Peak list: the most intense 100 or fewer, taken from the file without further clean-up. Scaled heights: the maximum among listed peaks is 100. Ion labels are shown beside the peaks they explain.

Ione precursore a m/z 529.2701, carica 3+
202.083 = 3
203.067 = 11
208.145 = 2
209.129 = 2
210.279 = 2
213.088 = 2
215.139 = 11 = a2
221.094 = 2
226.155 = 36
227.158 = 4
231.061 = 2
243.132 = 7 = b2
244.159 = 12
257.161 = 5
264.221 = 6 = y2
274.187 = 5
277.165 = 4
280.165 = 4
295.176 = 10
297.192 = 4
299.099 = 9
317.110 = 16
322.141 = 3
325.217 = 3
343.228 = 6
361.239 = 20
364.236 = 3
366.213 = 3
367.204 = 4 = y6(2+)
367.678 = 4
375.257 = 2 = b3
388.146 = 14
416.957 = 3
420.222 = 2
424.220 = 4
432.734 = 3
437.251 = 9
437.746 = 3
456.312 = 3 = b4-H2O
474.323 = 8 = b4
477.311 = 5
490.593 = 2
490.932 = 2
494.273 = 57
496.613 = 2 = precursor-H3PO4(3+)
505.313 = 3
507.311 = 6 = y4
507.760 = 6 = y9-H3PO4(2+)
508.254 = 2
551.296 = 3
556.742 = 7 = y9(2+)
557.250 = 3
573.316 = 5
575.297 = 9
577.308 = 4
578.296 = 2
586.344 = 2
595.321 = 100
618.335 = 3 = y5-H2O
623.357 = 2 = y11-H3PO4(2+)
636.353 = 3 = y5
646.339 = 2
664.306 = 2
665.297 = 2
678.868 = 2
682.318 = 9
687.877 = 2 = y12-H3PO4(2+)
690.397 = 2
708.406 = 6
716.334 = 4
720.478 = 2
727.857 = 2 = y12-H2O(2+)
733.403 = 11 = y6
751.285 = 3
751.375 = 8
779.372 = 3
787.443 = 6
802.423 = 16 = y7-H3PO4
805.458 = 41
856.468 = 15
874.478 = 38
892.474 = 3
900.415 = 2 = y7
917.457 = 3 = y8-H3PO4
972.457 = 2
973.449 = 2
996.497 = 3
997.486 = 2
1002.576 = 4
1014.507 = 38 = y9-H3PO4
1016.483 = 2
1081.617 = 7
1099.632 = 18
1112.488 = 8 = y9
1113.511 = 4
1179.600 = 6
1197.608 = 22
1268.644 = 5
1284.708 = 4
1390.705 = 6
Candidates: {"LEK(+4)VPDS(ph)PENELK(+4)": "secure"}
Calculated mass: 1584.7888 Da
Protein match: InaD-like protein (PATJ, Q8NI35)
Location: 516-528
Organism: Homo sapiens
Precursor neutral mass: 1584.788 Da
Order not shown by the fragments: L1-E2, P5-D6, N10-E11, L12-K13

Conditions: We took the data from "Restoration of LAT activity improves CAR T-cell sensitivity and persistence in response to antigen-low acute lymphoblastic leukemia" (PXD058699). The sample was obtained from Homo sapiens. Enzymatic digestion was performed using trypsin. Run on Q Exactive HF-X. Multiply charged fragments may be listed at their singly charged m/z, since the data were charge-deconvoluted.